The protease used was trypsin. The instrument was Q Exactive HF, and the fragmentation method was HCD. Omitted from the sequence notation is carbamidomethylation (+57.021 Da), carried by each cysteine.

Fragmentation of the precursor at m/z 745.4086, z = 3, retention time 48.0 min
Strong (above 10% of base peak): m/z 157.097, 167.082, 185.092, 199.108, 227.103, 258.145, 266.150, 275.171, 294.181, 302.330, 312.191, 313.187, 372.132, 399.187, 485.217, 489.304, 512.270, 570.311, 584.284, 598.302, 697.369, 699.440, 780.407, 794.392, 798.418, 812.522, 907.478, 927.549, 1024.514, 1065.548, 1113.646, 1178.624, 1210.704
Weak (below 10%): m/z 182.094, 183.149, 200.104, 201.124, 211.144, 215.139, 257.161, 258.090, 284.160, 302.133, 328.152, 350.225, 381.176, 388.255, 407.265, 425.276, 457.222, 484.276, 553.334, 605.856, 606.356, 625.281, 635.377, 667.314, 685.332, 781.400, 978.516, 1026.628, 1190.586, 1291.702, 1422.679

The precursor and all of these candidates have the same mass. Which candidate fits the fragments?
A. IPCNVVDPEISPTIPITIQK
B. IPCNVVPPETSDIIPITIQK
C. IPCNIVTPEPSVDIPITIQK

C, IPCNIVTPEPSVDIPITIQK.

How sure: almost certain
Assignments:
699.440: y6
399.187: internal PSVD
1024.514: b9
927.549: y8
780.407: b7-18
485.217: b4
227.103: internal PE
798.418: b7
489.304: y4
598.302: b5
697.369: b6
185.092: internal PS
584.284: internal PCNIV
199.108: internal TP
1210.704: y11
812.522: y7
266.150: internal PSV-18
167.082: internal PS-18
312.191: internal PIT
294.181: internal PIT-18
372.132: internal PCN
275.171: y2
1113.646: y10
157.097: internal PS-28
258.145: y2-17
512.270: internal PSVDI
1026.628: y9
388.255: y3
183.149: a2
257.161: y2-18
1190.586: b11-18
553.334: internal PITIQ
457.222: a4
685.332: internal PCNIVT
425.276: internal IPIT
211.144: b2
284.160: internal PSV
606.356: y11^2+ isotope
625.281: internal PEPSVD
350.225: y6^2+
201.124: internal VT
605.856: y11^2+
215.139: internal IT
258.090: internal PC
328.152: internal TPE
302.133: internal SVD
Likely co-fragmented peptide: QAILSAIGGGVWYR, charge 2, m/z 745.91; its peaks: b2 200.104, b3 313.187, y7 794.392, y8 907.478, y9 978.516, y10 1065.548, y11 1178.624